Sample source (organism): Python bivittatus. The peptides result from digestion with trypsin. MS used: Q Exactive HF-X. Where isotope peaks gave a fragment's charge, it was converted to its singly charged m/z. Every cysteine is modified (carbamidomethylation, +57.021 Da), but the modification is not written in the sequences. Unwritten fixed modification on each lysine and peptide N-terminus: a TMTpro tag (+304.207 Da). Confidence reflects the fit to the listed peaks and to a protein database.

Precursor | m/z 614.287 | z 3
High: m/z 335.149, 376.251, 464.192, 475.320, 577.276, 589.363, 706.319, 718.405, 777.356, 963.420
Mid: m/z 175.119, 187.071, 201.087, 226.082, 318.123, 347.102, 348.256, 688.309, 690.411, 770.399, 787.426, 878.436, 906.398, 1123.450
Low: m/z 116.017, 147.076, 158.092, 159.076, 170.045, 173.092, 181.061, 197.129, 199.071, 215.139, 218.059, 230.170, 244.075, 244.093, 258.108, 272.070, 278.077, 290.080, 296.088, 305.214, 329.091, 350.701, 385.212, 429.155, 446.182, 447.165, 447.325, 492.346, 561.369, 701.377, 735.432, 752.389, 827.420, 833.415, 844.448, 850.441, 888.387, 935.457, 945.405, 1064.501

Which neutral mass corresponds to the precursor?
The expression (m/z − 1.00728) × 3 evaluates to 1839.839 Da.

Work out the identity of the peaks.
* 175.119 = y1
* 335.149 = y2
* 464.192 = y3
* 577.276 = y4
* 706.319 = y5
* 777.356 = y6
* 906.398 = y7
* 963.420 = y8
* 1123.450 = y9
* 376.251 = b1
* 475.320 = b2
* 589.363 = b3
* 718.405 = b4
* 878.436 = b5
* 935.457 = b6
* 1064.501 = b7
* 158.092 = y1-NH3
* 318.123 = y2-NH3
* 446.182 = y3-H2O
* 447.165 = y3-NH3
* 688.309 = y5-H2O
* 888.387 = y7-H2O
* 945.405 = y8-H2O
* 701.377 = b4-NH3
* 348.256 = a1
* 447.325 = a2
* 561.369 = a3
* 690.411 = a4
* 850.441 = a5
* 159.076 = int. GE-CO
* 173.092 = int. EA-CO
* 187.071 = int. GE
* 201.087 = int. EA
* 218.059 = int. CG
* 226.082 = int. NE-H2O
* 244.093 = int. NE
* 258.108 = int. GEA
* 272.070 = int. EC-H2O
* 290.080 = int. EC
* 329.091 = int. ECG-H2O
* 347.102 = int. ECG
* 305.214 = whole tag

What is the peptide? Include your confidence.
AVNECGEAEIECR
Confidence: secure

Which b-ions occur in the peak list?
b1, b2, b3, b4, b5, b6 and b7.